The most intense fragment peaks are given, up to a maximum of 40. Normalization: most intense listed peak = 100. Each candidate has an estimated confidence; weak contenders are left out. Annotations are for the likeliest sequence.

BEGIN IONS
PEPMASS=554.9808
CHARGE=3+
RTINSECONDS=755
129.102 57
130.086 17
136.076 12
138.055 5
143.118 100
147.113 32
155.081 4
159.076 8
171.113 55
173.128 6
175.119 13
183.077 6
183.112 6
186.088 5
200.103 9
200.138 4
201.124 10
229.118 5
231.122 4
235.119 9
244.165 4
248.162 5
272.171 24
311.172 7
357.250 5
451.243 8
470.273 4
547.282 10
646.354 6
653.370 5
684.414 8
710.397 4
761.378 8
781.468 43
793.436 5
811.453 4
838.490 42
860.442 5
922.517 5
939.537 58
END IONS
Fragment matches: 147.113 y1 +K, 248.162 y2 +T, 547.282 y6, 646.354 y7 +V, 761.378 y8 +D, 860.442 y9 +V, 200.138 b2 +KA, 129.102 y1-H2O, 130.086 y1-NH3, 183.112 b2-NH3
Ranking:
#1 KAKPHIQVDVGGGQTK: probable, 90%
Molecular formula: C72H123N23O22
Monoisotopic mass: 1661.9213 Da
Precursor mass error: -0.4 ppm
Matched intensity: 24%
Cleavages seen: 7 of 15
Source protein: Endoplasmic reticulum chaperone BiP (HSPA5, Q90593)
Location: 121-136
Protein's organism: Gallus gallus
Neutral mass: 1661.921 Da
Stretches of unproven order: K1-A2, K3-Q7, G11-Q14
Likely interfering peptide: AVTGPGNRPLK [z=2] - 171.113 b2, 357.250 y3, 684.414 y6, 781.468 y7, 838.490 y8, 939.537 y9

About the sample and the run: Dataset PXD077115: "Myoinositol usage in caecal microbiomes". Biological source: Gallus gallus. Culture cell pellets washed in PBS, lysed in SDS buffer, SDS-PAGE with in-gel trypsin digestion, C18 stage-tip cleanup; label-free LC-MS/MS on Orbitrap; protein-SIP analysis with Sipros4. Recorded for this sample: material: enrichment culture cell pellet from caecal digesta; treatment: 13C-labelled myo-inositol, 1 mM; dose: 1 mM; time: 8 hour incubation; medium: anaerobic minimal medium, 39 °C. Proteolytic enzyme: trypsin. The measurements used Q Exactive HF as the mass spectrometer and HCD for fragmentation.